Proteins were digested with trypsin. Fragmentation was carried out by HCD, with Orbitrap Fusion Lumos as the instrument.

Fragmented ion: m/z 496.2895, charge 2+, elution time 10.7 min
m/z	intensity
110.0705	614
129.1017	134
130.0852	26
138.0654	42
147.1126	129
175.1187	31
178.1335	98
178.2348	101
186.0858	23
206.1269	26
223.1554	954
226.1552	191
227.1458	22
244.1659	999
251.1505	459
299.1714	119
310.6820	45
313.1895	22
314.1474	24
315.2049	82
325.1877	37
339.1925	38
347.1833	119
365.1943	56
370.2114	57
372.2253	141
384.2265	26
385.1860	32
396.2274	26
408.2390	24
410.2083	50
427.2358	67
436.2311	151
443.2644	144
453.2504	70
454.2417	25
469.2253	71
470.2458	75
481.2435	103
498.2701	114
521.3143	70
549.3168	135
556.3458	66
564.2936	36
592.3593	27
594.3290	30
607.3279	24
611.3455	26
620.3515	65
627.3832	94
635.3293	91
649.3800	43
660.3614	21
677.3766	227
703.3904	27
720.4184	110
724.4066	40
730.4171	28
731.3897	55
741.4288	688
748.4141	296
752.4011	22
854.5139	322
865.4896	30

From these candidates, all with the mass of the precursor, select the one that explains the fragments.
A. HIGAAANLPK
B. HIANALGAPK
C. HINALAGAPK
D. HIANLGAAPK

C = HINALAGAPK.

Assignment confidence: firm, 99%
Fragment annotation: 147.11 y1, 244.17 y2, 315.20 y3, 372.23 y4, 443.26 y5, 556.35 y6, 627.38 y7, 741.43 y8, 854.51 y9, 251.15 b2, 365.19 b3, 436.23 b4, 549.32 b5, 620.35 b6, 310.68 b6++, 677.38 b7, 339.19 b7++, 748.41 b8, 129.10 y1-H2O, 130.09 y1-NH3, 226.16 y2-H2O, 724.41 y8-NH3, 347.18 b3-H2O, 731.39 b8-NH3, 223.16 a2, 408.24 a4, 592.36 a6, 649.38 a7, 720.42 a8, 299.17 int INA, 313.19 int ALAG, 370.21 int NALA, 110.07 immonium H